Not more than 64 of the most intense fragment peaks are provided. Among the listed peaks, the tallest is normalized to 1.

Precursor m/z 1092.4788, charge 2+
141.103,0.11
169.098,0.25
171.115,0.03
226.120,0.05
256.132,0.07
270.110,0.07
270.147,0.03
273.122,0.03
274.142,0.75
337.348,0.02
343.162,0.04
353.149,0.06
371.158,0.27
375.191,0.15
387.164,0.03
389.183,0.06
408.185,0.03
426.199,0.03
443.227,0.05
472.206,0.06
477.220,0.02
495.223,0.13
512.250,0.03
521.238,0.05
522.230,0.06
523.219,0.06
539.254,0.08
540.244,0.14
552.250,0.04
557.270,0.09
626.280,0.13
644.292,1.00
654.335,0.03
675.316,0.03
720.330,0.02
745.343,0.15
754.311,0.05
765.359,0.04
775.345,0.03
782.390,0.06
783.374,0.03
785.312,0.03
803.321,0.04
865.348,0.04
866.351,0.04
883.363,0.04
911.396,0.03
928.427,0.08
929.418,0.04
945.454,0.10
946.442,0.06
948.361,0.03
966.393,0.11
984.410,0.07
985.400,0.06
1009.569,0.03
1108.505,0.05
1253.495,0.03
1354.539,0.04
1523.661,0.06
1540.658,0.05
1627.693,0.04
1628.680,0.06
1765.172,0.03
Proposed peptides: {"GLSNANPQYYSDETPGDTPAS": "99%"}
Modifications: none
Chemical formula: C92H134N24O38
Calculated mass: 2182.9291 Da
Precursor mass error: +6.4 ppm
Bond coverage: 11 of 20
Precursor neutral mass: 2182.943 Da
Assigned peaks:
| m/z | ion |
|---|---|
| 141.103 | PA-CO internal |
| 169.098 | PA internal |
| 171.115 | b_2 |
| 226.120 | PQ internal |
| 256.132 | y_3-H2O |
| 270.110 | PGD internal |
| 270.147 | TPA internal |
| 273.122 | SNA internal |
| 274.142 | y_3 |
| 371.158 | TPGD internal |
| 375.191 | y_4 |
| 387.164 | SNAN internal |
| 389.183 | PQY internal |
| 426.199 | b_5-NH3 |
| 443.227 | b_5 |
| 472.206 | y_5-H2O |
| 539.254 | b_6-H2O |
| 540.244 | b_6-NH3 |
| 552.250 | PQYY internal |
| 557.270 | b_6 |
| 626.280 | y_7-H2O |
| 644.292 | y_7 |
| 654.335 | b_7 |
| 745.343 | y_8 |
| 754.311 | PQYYSD internal |
| 765.359 | b_8-NH3 |
| 782.390 | b_8 |
| 928.427 | b_9-NH3 |
| 945.454 | b_9 |
| 1108.505 | b_10 |
| 1523.661 | b_14-NH3 |
| 1540.658 | b_14 |
| 1627.693 | y_15 |

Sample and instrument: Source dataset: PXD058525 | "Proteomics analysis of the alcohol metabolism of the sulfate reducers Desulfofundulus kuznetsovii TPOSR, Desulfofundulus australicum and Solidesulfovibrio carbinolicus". Mid-exponential cells pelleted, sonicated, reduced (DTT), urea-denatured, acrylamide-alkylated, protein aggregation capture on magnetic beads, on-bead trypsin digestion, C8 cleanup; label-free nLC-MS/MS on Orbitrap Exploris 480. Sample conditions: material: cells; genotype: wild type; treatment: electron donor: ethanol; dose: 20 mM; medium: sulfate basal medium with cobalt and vitamin B12; time: mid-exponential phase. The protein sample was treated with trypsin for digestion. Instrument: Orbitrap Exploris 480 (fragmentation by HCD).